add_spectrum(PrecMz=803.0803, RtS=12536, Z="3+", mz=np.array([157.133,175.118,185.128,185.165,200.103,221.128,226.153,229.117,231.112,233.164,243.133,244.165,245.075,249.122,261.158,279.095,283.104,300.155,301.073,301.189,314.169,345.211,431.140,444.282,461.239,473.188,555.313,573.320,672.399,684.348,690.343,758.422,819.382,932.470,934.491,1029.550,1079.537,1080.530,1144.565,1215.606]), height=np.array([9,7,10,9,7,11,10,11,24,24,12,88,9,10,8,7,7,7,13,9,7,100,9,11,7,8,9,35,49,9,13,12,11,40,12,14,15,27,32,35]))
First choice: FTLEQALEFIADDELVEVTPK (99%)
Elemental formula: C110H171N23O37
Calculated mass: 2406.2206 Da
Error: -0.6 ppm
Matched intensity: 77%
Measured neutral mass: 2406.219 Da
Explained peaks:
ion	m/z
y3	345.211
y2	244.165
b8	932.470
y11	1215.606
y5	573.320
y10	1144.565
FI-CO internal	233.164
b2-H2O	231.112
b9	1079.537
y9	1029.550
b6	690.343
LE internal	243.133
VE internal	229.117
a2	221.128
y4	444.282
b2	249.122
y2-H2O	226.153
AL internal	185.128
AL-CO internal	157.133
y5-H2O	555.313
ADDE internal	431.140
DE internal	245.075
DDEL internal	473.188
FI internal	261.158
ALEF internal	461.239
IAD internal	300.155
QA internal	200.103
ALE internal	314.169

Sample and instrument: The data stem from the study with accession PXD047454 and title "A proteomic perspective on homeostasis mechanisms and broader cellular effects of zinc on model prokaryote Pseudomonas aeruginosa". The analysed material came from Pseudomonas aeruginosa PAO1. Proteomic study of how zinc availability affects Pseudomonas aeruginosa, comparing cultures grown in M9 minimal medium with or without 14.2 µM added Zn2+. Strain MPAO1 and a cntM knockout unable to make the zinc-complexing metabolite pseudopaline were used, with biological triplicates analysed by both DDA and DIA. Sample conditions: material: cells; medium: M9 minimal medium; time: 16 h (mid-log phase). Proteins were cut into peptides with trypsin. Data acquired on Q Exactive.